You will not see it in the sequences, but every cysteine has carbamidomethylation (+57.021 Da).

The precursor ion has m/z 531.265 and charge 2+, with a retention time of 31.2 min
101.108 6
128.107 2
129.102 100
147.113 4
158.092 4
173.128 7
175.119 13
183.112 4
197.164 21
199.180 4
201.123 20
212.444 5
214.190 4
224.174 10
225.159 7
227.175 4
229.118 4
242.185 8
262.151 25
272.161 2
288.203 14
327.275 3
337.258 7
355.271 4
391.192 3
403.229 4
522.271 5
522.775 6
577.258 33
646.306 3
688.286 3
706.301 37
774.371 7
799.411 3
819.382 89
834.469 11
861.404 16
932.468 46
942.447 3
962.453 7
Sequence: VTSGAQDDLR (confidence 99%)
Backbone bonds with an ion: 6 of 9 | Protein match: Mitochondrial inner membrane m-AAA protease component paraplegin (Spg7, Q3ULF4) | Residues: 643-652 | Organism: Mus musculus
Marked peaks: 201.123 -> b2; 861.404 -> y8; 288.203 -> y2; 175.119 -> y1; 774.371 -> y7; 173.128 -> a2; 962.453 -> y9; 158.092 -> y1-NH3; 403.229 -> y3; 183.112 -> b2-H2O
Apparently also in the isolation window: KLLEGEESR (2+, m/z 530.78): 242.185 -> b2; 262.151 -> y2; 355.271 -> b3; 391.192 -> y3; 577.258 -> y5; 706.301 -> y6; 819.382 -> y7; 932.468 -> y8

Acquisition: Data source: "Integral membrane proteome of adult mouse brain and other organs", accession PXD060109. Species: Mus musculus. Sample details: genotype: wild type; material: heart; extract: integral membrane fraction (carbonate-extracted); time: adult. Protease: trypsin.